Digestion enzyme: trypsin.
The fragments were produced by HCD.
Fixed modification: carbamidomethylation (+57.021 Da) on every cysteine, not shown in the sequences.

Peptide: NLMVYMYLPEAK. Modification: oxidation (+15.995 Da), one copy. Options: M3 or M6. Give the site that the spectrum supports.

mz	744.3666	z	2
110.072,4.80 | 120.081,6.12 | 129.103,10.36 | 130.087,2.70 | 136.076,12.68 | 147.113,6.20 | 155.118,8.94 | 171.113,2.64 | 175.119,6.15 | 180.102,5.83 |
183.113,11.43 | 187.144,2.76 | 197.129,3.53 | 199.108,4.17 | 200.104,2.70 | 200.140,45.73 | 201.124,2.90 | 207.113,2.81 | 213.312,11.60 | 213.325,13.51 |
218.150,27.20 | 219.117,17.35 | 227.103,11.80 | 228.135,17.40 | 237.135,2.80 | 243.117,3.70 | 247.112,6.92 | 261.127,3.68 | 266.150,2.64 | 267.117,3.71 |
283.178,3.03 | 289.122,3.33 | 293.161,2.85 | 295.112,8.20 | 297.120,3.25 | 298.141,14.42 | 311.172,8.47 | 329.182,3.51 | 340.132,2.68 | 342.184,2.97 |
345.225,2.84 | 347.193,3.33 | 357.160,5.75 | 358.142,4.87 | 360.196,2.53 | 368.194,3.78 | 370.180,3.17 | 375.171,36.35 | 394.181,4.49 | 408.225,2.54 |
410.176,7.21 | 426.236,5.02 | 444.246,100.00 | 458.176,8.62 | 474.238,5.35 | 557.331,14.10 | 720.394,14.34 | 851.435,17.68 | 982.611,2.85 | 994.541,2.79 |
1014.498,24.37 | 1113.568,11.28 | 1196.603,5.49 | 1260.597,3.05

site: M3 | peptide: NLM[+15.9949]VYMYLPEAK. b3 at 375.171, y7 at 851.435 and y8 at 1014.498: consistent with M3, not with M6.

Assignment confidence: 99%
Peak identities:
y1-H2O	129.10
y1-NH3	130.09
Y immonium	136.08
y1	147.11
int(PE-CO)	199.11
a2	200.14
y2-NH3	201.12
y2	218.15
int(M[+15.9949]V-CO)	219.12
int(PE)	227.10
b2	228.14
int(M[+15.9949]V)	247.11
int(LM[+15.9949])	261.13
int(YM-CO)	267.12
int(YM)	295.11
int(PEA)	298.14
b3-CH4SO	311.17
y3-H2O	329.18
y3	347.19
b3-H2O	357.16
b3-NH3	358.14
int(LM[+15.9949]V)	360.20
b3	375.17
int(VYM)	394.18
int(M[+15.9949]VY)	410.18
y4-H2O	426.24
y4	444.25
int(YMY)	458.18
b4	474.24
y5	557.33
y6	720.39
y7	851.44
y8	1014.50
y9	1113.57
y10-CH4SO	1196.60
y10	1260.60